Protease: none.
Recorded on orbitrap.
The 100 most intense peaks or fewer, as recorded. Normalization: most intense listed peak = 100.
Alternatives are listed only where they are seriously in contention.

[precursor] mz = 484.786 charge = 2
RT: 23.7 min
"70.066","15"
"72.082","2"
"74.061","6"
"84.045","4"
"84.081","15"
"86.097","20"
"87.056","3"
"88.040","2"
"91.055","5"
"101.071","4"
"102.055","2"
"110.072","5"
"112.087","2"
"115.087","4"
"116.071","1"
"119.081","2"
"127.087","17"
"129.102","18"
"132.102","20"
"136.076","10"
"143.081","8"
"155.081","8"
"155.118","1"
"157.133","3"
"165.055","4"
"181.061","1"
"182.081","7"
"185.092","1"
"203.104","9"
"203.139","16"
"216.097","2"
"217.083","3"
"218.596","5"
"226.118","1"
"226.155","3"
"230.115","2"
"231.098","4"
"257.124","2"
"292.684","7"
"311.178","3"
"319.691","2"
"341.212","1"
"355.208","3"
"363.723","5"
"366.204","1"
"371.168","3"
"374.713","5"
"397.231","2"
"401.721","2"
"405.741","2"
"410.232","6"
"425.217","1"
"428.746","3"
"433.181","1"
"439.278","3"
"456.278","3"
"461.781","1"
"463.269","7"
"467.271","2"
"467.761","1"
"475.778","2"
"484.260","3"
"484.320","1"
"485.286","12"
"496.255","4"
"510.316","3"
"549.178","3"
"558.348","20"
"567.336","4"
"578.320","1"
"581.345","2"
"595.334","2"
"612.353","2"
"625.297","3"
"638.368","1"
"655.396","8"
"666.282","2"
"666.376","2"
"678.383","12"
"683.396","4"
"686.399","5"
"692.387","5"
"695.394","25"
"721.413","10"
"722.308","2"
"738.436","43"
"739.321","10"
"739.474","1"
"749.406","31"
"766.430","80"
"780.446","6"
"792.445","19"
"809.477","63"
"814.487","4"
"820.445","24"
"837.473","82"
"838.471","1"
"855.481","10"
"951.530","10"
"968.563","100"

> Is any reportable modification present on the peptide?
No modifications to list.

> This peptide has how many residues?
10 residues.

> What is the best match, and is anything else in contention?
- GPKRAGQAAL 0.99

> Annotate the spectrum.
968.56 -> precursor | 837.47 -> b9 | 766.43 -> b8 | 809.48 -> a9 | 738.44 -> a8 | 749.41 -> b8-NH3 | 695.39 -> b7 | 820.45 -> b9-NH3 | 132.10 -> y1 | 86.10 -> imm(L/I) | 127.09 -> a2 | 203.14 -> y2 | 70.07 -> imm(P) | 84.08 -> imm(K-NH3) | 143.08 -> int. AA | 155.08 -> b2 | 410.23 -> b9-H2O 2+ | 374.71 -> b8-H2O 2+ | 686.40 -> y7 | 84.05 -> imm(Q-NH3) | 814.49 -> y8 | 101.07 -> imm(Q) | 115.09 -> int. AA-CO | 567.34 -> b6 | 510.32 -> b5 | 456.28 -> y9 2+ | 226.16 -> int. PK | 439.28 -> b4 | 112.09 -> imm(R-NH3) | 475.78 -> precursor-H2O 2+ | 257.12 -> int. AGQ | 838.47 -> b9 iso1